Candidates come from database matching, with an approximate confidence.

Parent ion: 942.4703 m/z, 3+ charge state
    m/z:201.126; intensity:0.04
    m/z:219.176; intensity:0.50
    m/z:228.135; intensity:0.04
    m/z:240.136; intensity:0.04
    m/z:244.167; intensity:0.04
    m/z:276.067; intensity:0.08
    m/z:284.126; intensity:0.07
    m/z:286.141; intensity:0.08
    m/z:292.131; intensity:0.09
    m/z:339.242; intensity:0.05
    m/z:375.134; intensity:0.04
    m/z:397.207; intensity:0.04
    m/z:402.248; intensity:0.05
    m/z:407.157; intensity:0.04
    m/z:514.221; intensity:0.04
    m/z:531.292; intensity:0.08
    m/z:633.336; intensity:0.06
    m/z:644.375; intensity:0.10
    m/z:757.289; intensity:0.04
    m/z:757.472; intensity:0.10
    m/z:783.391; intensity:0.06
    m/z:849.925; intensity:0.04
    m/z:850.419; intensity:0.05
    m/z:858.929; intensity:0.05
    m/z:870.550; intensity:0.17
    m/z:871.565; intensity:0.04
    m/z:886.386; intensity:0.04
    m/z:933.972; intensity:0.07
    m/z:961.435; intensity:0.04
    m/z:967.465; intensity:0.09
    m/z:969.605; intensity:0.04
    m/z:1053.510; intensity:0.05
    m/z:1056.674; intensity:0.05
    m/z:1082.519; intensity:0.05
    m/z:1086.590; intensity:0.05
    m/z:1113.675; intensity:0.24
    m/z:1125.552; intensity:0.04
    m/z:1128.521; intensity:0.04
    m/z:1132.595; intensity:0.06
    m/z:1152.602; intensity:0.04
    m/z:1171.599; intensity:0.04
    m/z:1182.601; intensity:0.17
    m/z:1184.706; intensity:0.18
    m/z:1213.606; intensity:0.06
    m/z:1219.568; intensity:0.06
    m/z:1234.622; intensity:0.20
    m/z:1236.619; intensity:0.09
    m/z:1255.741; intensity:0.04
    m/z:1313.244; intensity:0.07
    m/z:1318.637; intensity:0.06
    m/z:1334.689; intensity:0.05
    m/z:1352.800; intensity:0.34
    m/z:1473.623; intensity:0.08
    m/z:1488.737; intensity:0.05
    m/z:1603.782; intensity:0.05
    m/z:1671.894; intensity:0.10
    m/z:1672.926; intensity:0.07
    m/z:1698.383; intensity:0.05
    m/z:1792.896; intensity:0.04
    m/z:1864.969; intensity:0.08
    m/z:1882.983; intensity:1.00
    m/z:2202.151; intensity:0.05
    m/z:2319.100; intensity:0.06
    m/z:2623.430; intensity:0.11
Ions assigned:
mz,ion
402.25,y3
531.29,y4
644.38,y5
757.47,y6
870.55,y7
969.61,y8
1113.68,y10
1184.71,y11
1255.74,y12
1352.80,y13
276.07,b2
375.13,b3
1128.52,b10
1473.62,b13
1082.52,b21-H2O(2+)
240.14,int PAA
284.13,int GPE
First choice: DC[Carbamidomethyl]VGPEVEK[Carbamyl]AC[Carbamidomethyl]ANPAAGSVILLENLR
Confidence: 65%
Other candidates: n/a
Neutral mass: 2824.389 Da

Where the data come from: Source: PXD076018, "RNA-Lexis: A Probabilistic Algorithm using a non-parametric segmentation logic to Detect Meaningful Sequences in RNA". Source organism: Homo sapiens. The proteins were cleaved with trypsin. Data were collected on Orbitrap Exploris 480. Peaks come from MaxQuant's processed lists, in which most multiply charged fragments are given as 1+.